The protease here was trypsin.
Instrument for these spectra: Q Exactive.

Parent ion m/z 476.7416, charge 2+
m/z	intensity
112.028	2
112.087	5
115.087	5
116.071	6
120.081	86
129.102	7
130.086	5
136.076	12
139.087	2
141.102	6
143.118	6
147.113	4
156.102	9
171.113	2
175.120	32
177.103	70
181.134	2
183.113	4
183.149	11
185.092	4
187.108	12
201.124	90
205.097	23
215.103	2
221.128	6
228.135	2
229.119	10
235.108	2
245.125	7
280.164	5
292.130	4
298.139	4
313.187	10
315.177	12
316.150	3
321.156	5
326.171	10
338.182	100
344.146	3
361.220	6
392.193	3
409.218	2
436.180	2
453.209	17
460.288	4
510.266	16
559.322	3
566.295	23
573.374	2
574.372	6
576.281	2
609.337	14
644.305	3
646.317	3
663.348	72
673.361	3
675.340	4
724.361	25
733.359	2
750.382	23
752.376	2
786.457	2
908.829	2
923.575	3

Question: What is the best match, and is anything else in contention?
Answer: DIDVTFSR
Estimated probability: 0.99

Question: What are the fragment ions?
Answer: immonium R-NH3 at 112.087; immonium F at 120.081; y1 at 175.120; a2 at 201.124; b2 at 229.119; y2-NH3 at 245.125; a3 at 316.150; b3 at 344.146; y3-NH3 at 392.193; y3 at 409.218; y4 at 510.266; y5 at 609.337; y6 at 724.361
Probable second peptide in the scan: GFSPLDYR [z=2] - b2 at 205.097; b3 at 292.130; y2 at 338.182; y3 at 453.209; y4 at 566.295; y5 at 663.348; y6 at 750.382